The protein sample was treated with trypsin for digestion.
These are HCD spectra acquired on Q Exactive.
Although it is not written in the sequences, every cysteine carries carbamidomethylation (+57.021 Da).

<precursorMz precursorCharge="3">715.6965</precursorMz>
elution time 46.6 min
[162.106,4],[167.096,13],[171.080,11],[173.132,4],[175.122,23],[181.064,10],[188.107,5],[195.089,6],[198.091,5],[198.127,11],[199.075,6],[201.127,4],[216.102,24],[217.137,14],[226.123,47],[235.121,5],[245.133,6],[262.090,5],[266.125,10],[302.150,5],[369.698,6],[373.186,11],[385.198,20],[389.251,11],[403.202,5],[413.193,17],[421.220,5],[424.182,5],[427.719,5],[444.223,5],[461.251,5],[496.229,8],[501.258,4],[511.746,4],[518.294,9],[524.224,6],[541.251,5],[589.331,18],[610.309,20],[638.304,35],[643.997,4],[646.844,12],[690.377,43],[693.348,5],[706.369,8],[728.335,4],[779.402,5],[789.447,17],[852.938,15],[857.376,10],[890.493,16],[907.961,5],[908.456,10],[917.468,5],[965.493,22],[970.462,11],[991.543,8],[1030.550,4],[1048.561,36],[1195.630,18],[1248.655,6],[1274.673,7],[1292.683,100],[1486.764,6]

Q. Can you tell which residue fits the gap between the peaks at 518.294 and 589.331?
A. Gap 71.037: alanine (A), residue mass 71.037.

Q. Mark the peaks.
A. 389.25 y3 +TLR, 518.29 y4 +E, 589.33 y5 +A, 690.38 y6 +T, 789.45 y7 +V, 890.49 y8 +T, 991.54 y9 +T, 1048.56 y10 +G, 1195.63 y11 +F, 1292.68 y12 +P, 646.84 y12^2+, 1486.76 y14 +GH, 779.40 y15^2+ +A, 852.94 y16^2+ +F, 965.49 y18^2+ +PQ, 644.00 y18^3+, 1030.55 y10-18, 1274.67 y12-18, 706.37 y13-18^2+, 907.96 y17-18^2+, 908.46 y17-17^2+, 424.18 b4-17, 195.09 GH internal, 235.12 HP internal, 266.13 AGH internal, 302.15 PFG internal, 373.19 PQF internal, 413.19 FAGH internal, 444.22 PQFA internal, 638.30 PQFAGH internal

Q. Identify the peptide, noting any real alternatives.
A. TNPQFAGHPFGTTVTAETLR (confidence 99%)